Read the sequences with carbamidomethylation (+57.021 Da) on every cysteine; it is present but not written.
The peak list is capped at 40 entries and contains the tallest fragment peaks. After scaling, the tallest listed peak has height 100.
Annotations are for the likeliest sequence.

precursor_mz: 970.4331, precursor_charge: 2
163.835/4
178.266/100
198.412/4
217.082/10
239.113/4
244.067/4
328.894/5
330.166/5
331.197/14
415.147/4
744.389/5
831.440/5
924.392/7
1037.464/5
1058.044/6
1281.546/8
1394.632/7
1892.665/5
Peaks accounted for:
331.197,y3 +PSK
924.392,y8
1281.546,y11 +DEL
1394.632,y12 +I
217.082,b2 +SE
415.147,b4-H2O
330.166,int(SEL)
Ranking:
1) SESELIDELSEDFDPSK (90%)
Monoisotopic mass: 1938.8582 Da | Error: -3.4 ppm | Matched intensity: 28% | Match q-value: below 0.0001

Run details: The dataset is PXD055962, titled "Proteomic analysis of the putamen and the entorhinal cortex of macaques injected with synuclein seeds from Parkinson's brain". Proteolysis: trypsin. Fragmentation: HCD; instrument: Orbitrap Fusion Lumos.